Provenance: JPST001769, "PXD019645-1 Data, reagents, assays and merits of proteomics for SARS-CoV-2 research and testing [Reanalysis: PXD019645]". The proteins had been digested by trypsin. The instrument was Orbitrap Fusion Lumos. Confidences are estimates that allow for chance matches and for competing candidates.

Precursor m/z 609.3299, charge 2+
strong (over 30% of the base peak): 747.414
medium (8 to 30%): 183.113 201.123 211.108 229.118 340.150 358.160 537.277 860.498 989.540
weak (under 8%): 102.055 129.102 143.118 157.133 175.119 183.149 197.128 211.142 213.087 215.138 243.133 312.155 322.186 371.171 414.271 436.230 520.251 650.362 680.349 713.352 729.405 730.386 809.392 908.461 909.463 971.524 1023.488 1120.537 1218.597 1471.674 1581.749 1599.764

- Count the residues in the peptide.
  Number of residues: 10.

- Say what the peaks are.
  {"175.12": "y1", "322.19": "y2", "436.23": "y3", "537.28": "y4", "650.36": "y5", "747.41": "y6", "860.50": "y7", "989.54": "y8", "229.12": "b2", "358.16": "b3", "520.25": "y4-NH3", "729.41": "y6-H2O", "730.39": "y6-NH3", "971.52": "y8-H2O", "211.11": "b2-H2O", "340.15": "b3-H2O", "102.06": "a1", "201.12": "a2", "183.15": "internal-LP-CO", "197.13": "internal-LT-H2O", "211.14": "internal-LP", "215.14": "internal-LT", "243.13": "internal-EL"}

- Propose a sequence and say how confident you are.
  EVELPLTNFR - 99%

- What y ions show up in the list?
  y1, y2, y3, y4, y5, y6, y7 and y8.

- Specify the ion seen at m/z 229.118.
  At m/z 229.118 the ion is b2, which denotes the first 2 residues (EV), charge 1+.

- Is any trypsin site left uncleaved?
  Zero missed sites.